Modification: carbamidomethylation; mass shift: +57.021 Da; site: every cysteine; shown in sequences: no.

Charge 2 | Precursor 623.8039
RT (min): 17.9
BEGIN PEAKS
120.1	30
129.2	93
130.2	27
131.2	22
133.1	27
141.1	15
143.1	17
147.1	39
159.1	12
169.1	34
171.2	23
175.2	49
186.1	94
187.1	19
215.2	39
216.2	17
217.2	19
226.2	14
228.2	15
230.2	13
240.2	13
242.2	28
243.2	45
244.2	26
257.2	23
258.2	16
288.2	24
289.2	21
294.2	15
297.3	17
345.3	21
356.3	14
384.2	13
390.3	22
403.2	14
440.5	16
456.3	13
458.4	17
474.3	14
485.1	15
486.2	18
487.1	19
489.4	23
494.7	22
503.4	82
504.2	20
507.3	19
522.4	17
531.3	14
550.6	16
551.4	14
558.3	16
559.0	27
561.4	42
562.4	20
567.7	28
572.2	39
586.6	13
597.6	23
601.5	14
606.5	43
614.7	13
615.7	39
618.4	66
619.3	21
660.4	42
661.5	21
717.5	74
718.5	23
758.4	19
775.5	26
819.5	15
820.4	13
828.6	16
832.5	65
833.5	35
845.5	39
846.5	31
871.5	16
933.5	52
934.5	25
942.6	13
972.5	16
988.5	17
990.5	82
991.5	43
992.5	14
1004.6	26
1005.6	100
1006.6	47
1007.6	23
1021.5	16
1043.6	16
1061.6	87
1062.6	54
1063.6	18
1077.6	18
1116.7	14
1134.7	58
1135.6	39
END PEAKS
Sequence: GQAGTGDVSEAVR [0.99]
Elemental formula: C49H83N17O21; Monoisotopic mass: 1245.5949 Da; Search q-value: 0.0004; Source protein: pyridoxal 5'-phosphate synthase (glutamine hydrolyzing) (A0A913XTY1); Protein positions: 257-269; Observed mass: 1245.593 Da
Fragment ions: 186.1 is b2 | 1061.6 is y11 | 990.5 is y10 | 832.5 is y8 | 1062.6 is y11 M+1 | 933.5 is y9 | 175.2 is y1 | 991.5 is y10 M+1 | 660.4 is y6 | 561.4 is y5 | 833.5 is y8 M+1 | 169.1 is b2-NH3 | 775.5 is y7 | 934.5 is y9 M+1 | 257.2 is b3 | 661.5 is y6 M+1 | 345.3 is y3 | 562.4 is y5 M+1 | 758.4 is y7-NH3 | 972.5 is y10-H2O | 1043.6 is y11-H2O | 531.3 is y11++ | 474.3 is y4 | 240.2 is b3-NH3

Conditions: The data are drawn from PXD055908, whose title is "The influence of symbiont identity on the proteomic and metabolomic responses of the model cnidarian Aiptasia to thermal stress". Derived from Exaiptasia diaphana. Sample conditions: material: host tissue fraction (symbionts removed). enzyme=trypsin. Recorded with HCD fragmentation (instrument: Orbitrap Fusion Lumos). Fragment masses are of low resolution, good to about 0.5 m/z.